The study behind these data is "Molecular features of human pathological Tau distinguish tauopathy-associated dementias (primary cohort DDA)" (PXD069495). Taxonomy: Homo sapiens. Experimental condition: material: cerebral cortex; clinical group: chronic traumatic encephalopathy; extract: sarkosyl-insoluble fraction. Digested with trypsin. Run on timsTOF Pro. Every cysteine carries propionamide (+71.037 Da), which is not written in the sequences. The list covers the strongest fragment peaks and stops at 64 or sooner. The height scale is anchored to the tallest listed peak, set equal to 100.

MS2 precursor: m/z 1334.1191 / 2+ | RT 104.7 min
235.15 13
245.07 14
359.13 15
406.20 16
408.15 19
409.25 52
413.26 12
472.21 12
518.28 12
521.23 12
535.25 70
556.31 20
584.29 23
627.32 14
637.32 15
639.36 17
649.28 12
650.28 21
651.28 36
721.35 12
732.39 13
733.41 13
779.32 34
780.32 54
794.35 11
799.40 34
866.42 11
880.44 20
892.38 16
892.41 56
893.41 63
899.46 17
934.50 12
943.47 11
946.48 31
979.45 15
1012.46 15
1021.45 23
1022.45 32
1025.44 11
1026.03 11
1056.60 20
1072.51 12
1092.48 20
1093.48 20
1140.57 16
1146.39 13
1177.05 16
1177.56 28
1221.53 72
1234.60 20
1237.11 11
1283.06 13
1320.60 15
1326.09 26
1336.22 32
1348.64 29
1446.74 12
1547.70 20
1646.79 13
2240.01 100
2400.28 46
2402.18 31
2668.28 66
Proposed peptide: (pyro)-QFLYDEIEAEVNLCFDQFVYK (very strong)
Modifications: cyclisation to pyroglutamate on the N-terminus
Molecular formula: C125H175N25O38S
Theoretical neutral mass: 2666.2251 Da
Neutral mass: 2666.224 Da
Stretches of unproven order: Q1-Y4, N12-L13, D16-Q17, V19-K21
Fragment annotation: 409.25: y(3); 535.25: b(4); 556.31: y(4); 650.28: b(5); 779.32: b(6); 799.40: y(6); 892.41: b(7); 893.41: b(7) 13C; 946.48: y(7); 1021.45: b(8); 1092.48: b(9); 1093.48: b(9) 13C; 1221.53: b(10); 1320.60: b(11); 1547.70: b(13); 1646.79: y(13)